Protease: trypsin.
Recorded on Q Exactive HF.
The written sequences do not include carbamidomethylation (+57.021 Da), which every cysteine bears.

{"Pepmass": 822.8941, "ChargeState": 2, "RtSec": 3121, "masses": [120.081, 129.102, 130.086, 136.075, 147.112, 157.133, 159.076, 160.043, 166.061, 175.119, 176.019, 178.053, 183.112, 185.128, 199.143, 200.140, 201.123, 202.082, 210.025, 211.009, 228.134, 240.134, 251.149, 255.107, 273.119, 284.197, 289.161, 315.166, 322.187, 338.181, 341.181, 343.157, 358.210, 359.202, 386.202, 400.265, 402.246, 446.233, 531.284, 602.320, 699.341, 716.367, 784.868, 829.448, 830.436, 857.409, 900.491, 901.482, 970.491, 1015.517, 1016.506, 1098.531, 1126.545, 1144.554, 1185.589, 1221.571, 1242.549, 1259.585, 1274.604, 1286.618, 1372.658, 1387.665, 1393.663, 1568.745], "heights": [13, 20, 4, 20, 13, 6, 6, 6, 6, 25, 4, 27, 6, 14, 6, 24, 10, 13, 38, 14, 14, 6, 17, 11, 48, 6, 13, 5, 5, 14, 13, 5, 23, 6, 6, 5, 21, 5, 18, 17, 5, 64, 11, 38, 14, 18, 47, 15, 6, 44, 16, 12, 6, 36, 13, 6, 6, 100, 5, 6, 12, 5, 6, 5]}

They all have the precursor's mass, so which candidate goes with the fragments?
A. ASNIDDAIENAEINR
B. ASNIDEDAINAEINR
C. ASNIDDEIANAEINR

ASNIDEDAINAEINR, choice B. Compare the matched b and y ions: 12 for A, 15 for B and 13 for C.

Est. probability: 99%
Interpreted peaks: 157.133 -> internal-AI-CO, 159.076 -> b2, 175.119 -> y1, 185.128 -> internal-AI, 200.140 -> internal-NI-CO, 202.082 -> internal-SN, 228.134 -> internal-NI, 255.107 -> b3-H2O, 273.119 -> b3, 289.161 -> y2, 315.166 -> internal-SNI, 358.210 -> a4, 386.202 -> b4, 402.246 -> y3, 531.284 -> y4, 602.320 -> y5, 699.341 -> y6-NH3, 716.367 -> y6, 829.448 -> y7, 900.491 -> y8, 1015.517 -> y9, 1126.545 -> y10-H2O, 1144.554 -> y10, 1242.549 -> y11-NH3, 1259.585 -> y11, 1372.658 -> y12